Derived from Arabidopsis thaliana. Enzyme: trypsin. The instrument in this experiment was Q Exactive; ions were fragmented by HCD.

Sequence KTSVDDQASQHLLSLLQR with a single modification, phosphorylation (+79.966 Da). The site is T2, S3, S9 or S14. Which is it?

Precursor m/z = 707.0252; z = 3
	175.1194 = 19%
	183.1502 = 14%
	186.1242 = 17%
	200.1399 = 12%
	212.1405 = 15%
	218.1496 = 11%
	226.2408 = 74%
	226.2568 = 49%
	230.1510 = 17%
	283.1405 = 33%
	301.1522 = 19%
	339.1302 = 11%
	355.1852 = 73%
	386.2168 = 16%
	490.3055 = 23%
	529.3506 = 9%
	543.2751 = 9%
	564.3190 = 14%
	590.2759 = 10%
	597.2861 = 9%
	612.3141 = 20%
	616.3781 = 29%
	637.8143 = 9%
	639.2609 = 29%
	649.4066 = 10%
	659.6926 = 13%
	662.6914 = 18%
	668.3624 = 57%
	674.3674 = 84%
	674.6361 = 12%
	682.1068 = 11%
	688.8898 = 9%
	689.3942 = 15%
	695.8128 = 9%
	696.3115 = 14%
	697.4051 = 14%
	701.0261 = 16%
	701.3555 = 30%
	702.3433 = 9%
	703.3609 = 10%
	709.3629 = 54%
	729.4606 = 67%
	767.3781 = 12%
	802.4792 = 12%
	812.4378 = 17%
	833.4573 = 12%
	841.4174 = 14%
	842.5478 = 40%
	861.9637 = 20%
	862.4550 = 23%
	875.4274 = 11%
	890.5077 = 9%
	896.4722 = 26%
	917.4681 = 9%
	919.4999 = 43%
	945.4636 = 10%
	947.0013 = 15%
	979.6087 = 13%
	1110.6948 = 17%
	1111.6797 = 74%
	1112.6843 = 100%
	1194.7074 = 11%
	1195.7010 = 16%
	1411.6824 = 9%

S3 is the site: KTS(+79.97)VDDQASQHLLSLLQR. The ions b_2 at 230.1510 and y_16^2+ at 945.4636 fit S3 and not T2. Ion evidence (y_12^2+ at 697.4051, y_14^2+ at 812.4378 and y_15^2+ at 861.9637) fits S3, not S9. When tested against b_11^2+ at 639.2609, y_6 at 729.4606 and y_7 at 842.5478, the placement at S3 holds and the placement at S14 does not.

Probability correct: 0.98
Peaks accounted for: 175.1194 y_1 +R, 529.3506 y_4 +LLQ, 616.3781 y_5 +S, 729.4606 y_6 +L, 842.5478 y_7 +L, 979.6087 y_8 +H, 490.3055 y_8^2+, 1194.7074 y_10 +SQ, 697.4051 y_12^2+ +QA, 812.4378 y_14^2+ +DD, 861.9637 y_15^2+ +V, 945.4636 y_16^2+ +S(+79.97), 230.1510 b_2 +KT, 639.2609 b_11^2+, 695.8128 b_12^2+ +L, 688.8898 y_12-NH3^2+, 896.4722 y_16-H3PO4^2+, 947.0013 y_17-H3PO4^2+, 212.1405 b_2-H2O, 590.2759 b_11-H3PO4^2+, 703.3609 b_13-H3PO4^2+, 674.3674 parent-H3PO4^3+, 701.0261 parent-H2O^3+, 701.3555 parent-NH3^3+, 689.3942 y_12-NH3^2+ iso1, 696.3115 b_12^2+ iso1